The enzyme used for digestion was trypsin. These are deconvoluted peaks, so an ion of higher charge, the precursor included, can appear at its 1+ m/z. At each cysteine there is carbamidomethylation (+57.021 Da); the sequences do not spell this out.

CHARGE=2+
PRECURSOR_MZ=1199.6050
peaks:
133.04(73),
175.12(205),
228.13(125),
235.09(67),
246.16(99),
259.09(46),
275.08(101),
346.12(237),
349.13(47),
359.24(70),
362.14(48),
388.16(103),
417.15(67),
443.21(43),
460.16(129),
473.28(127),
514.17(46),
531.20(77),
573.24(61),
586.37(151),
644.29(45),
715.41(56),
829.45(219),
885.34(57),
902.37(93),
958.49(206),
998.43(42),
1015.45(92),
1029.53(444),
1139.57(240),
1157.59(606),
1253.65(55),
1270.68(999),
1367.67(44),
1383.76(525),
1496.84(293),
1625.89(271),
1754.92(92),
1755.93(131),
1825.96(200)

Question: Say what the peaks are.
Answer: [(133.04, "imm C(cam)"), (175.12, "y1"), (228.13, "b2"), (246.16, "y2"), (259.09, "internal EE"), (275.08, "internal NC"), (346.12, "internal CGQ"), (359.24, "y3"), (388.16, "b3"), (417.15, "internal CGQA"), (443.21, "internal AEEL"), (460.16, "internal NCGQ"), (473.28, "y4"), (573.24, "b5"), (586.37, "y5"), (644.29, "b6"), (715.41, "y6"), (829.45, "y7"), (885.34, "b8-NH3"), (902.37, "b8"), (958.49, "y8"), (998.43, "b9-NH3"), (1015.45, "b9"), (1029.53, "y9"), (1157.59, "y10"), (1253.65, "y11-NH3"), (1270.68, "y11"), (1383.76, "y12"), (1496.84, "y13"), (1625.89, "y14"), (1754.92, "y15"), (1755.93, "y15 isotope"), (1825.96, "y16")]

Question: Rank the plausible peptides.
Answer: INCGQAEELIIQAENELNLAR, 0.99

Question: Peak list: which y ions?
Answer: y1, y2, y3, y4, y5, y6, y7, y8, y9, y10, y11, y12, y13, y14, y15 and y16.

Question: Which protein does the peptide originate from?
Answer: NADH dehydrogenase [ubiquinone] 1 alpha subcomplex subunit 5 (LOC118272999, A0A2H1V0C5, Spodoptera frugiperda), residues 71 to 91; the same sequence is also encoded elsewhere (other genes: 1).

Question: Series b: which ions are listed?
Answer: b2, b3, b5, b6, b8 and b9.

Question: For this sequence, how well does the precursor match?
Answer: Calculated m/z: 1199.6052; error: -0.2 ppm.